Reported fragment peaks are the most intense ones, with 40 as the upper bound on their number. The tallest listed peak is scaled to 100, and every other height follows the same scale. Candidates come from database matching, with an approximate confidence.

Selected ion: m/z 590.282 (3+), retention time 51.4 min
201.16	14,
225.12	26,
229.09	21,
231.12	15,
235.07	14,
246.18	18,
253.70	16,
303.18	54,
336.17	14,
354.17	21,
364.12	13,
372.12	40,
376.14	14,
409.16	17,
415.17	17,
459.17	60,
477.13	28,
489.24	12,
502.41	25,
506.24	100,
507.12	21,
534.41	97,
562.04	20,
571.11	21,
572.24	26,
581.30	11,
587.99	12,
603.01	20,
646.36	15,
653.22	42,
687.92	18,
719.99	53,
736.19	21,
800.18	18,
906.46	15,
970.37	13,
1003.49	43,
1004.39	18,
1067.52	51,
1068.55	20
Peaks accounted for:
409.16 y3
506.24 y4
253.70 y4²⁺
653.22 y5
800.18 y6
970.37 y8
1067.52 y9
534.41 y9²⁺
603.01 y10²⁺
646.36 y11²⁺
719.99 y12²⁺
489.24 y4-NH3
507.12 y4 iso1
1068.55 y9 iso1
Best candidate: GGS[Dehydrated]FFSHPGLM[Oxidation]FPSFR
ID confidence: probable
Other contenders: none found
PTMs: dehydration on S3 and oxidation on M11; Monoisotopic mass: 1767.8191 Da; Protein match: Uncharacterized protein YfmG (yfmG, O34722); Protein positions: 433-448; Organism: Bacillus subtilis; Measured neutral mass: 1767.824 Da

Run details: The sample material stems from Bacillus subtilis subsp. subtilis NCIB 3610 = ATCC 6051 = DSM 10. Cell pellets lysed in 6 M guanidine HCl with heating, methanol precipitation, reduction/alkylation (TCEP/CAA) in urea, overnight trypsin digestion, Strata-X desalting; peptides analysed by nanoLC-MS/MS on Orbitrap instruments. The enzyme used for digestion was trypsin. Spectra were acquired by HCD fragmentation. Fragment masses are of low resolution, good to about 0.5 m/z.